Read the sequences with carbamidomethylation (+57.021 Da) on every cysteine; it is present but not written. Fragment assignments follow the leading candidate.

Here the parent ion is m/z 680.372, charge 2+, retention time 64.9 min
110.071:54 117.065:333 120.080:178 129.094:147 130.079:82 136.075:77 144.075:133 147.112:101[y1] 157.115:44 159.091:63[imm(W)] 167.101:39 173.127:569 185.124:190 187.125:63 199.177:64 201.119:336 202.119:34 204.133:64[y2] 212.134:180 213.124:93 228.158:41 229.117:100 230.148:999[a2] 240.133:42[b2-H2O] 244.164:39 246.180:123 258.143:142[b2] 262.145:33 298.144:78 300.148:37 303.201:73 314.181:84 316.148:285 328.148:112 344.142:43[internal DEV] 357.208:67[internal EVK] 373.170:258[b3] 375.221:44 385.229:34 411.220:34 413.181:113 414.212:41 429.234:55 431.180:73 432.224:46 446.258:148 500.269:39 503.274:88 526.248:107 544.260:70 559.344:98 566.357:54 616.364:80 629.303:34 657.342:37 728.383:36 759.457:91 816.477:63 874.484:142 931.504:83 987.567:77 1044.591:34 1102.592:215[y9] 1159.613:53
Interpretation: KEDEVKQWLGK
How sure: favoured

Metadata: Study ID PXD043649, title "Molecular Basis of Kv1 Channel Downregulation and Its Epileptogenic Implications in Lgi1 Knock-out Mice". Source species: Mus musculus. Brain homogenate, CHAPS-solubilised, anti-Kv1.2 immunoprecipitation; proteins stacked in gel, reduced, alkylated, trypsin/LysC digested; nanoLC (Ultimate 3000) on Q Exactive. Conditions of this sample: extract: anti-Kv1.2 immunoprecipitate (CHAPS-solubilised). Proteins were cut into peptides with trypsin. Run on Q Exactive.